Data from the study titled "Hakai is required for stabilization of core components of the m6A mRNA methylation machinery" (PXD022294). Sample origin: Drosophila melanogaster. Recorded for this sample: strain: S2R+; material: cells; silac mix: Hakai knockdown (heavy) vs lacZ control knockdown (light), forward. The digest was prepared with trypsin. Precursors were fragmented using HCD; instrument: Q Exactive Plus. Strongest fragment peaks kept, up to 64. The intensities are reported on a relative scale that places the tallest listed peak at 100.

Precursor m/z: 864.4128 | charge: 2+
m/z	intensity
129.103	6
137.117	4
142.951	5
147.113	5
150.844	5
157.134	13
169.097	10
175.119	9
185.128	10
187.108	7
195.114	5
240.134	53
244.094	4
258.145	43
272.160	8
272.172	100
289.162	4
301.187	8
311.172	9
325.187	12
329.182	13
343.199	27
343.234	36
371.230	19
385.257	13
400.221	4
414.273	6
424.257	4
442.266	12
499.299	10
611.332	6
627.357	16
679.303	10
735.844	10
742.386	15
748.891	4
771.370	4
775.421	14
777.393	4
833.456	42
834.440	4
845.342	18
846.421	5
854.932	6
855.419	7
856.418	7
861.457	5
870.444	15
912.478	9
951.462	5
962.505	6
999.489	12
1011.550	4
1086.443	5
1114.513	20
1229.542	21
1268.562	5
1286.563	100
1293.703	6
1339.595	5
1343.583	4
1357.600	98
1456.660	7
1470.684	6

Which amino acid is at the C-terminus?
Arginine (R)

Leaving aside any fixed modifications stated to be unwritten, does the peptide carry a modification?
No, there is none to report.

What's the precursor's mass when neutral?
Multiplying (m/z − 1.00728) by 2 gives a neutral mass of 1726.811 Da.

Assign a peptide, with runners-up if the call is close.
VSAIAGDDEQDQNIPR
Assignment confidence: high
Runners-up: none

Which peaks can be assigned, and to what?
175.119: y1; 272.172: y2; 385.257: y3; 499.299: y4; 627.357: y5; 742.386: y6; 870.444: y7; 999.489: y8; 1114.513: y9; 1286.563: y11; 1357.600: y12; 679.303: y12++; 1470.684: y13; 735.844: y13++; 771.370: y14++; 187.108: b2; 258.145: b3; 371.230: b4; 442.266: b5; 1343.583: b13; 1456.660: b14; 1268.562: y11-H2O; 1339.595: y12-H2O; 169.097: b2-H2O; 240.134: b3-H2O; 424.257: b5-H2O; 343.234: a4; 414.273: a5; 157.134: int. AI-CO; 185.128: int. AI; 244.094: int. QD; 272.160: int. SAI; 325.187: int. NIP; 343.199: int. SAIA